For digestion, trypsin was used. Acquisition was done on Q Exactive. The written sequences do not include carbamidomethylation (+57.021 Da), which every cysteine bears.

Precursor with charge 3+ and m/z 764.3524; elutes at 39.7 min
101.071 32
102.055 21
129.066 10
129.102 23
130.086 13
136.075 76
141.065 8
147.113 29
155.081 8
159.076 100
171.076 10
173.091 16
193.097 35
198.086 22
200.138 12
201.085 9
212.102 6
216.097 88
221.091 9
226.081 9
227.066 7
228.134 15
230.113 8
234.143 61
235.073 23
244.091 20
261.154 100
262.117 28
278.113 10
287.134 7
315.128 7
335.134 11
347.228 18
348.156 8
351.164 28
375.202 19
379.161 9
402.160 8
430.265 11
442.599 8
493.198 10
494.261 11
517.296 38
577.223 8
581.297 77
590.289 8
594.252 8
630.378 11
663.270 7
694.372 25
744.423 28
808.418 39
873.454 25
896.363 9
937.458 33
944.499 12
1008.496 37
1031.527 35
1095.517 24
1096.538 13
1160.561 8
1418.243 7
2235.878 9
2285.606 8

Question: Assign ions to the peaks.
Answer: 101.07 is imm. Q, 102.06 is imm. E, 129.07 is AG internal, 129.10 is y_1-H2O, 130.09 is y_1-NH3, 136.08 is imm. Y, 141.07 is b_2-H2O, 147.11 is y_1, 155.08 is AT-H2O internal, 159.08 is b_2, 173.09 is AT internal, 193.10 is GY-CO internal, 198.09 is b_3-H2O, 200.14 is NI-CO internal, 201.09 is AE internal, 212.10 is ATG-H2O internal, 216.10 is b_3, 221.09 is GY internal, 226.08 is EN-H2O internal, 228.13 is NI internal, 230.11 is ATG internal, 234.14 is y_2, 235.07 is SM(ox) internal, 244.09 is EN internal, 278.11 is YN internal, 287.13 is SQA internal, 315.13 is AEN internal, 335.13 is GYN internal, 347.23 is y_3, 348.16 is ISM(ox) internal, 351.16 is a_4, 379.16 is b_4, 402.16 is SAEN internal, 430.27 is y_4-CH4SO, 493.20 is b_5, 494.26 is y_4, 517.30 is y_5-CH4SO, 577.22 is b_6-NH3, 581.30 is y_5, 594.25 is b_6, 630.38 is y_6-CH4SO, 663.27 is b_7-H2O, 694.37 is y_6, 744.42 is y_7-CH4SO, 808.42 is y_7, 896.36 is b_9, 937.46 is y_8, 944.50 is y_9-CH4SO, 1008.50 is y_9, 1031.53 is y_10-CH4SO, 1095.52 is y_10

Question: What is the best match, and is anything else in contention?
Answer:
  SAGYNTSSQATGASAENISM(ox)ISK, 0.99

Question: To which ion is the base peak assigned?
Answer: m/z: 159.076 | Ion: b_2 | Description: the first 2 residues (SA), charge 1+

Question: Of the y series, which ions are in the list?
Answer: y1, y2, y3, y4, y5, y6, y7, y8, y9 and y10.

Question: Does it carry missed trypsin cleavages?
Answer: None present.

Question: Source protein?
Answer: TAXI family TRAP transporter solute receptor (HMPREF9195_02351, A0AA87TDX4, Treponema medium), residues 68 to 90.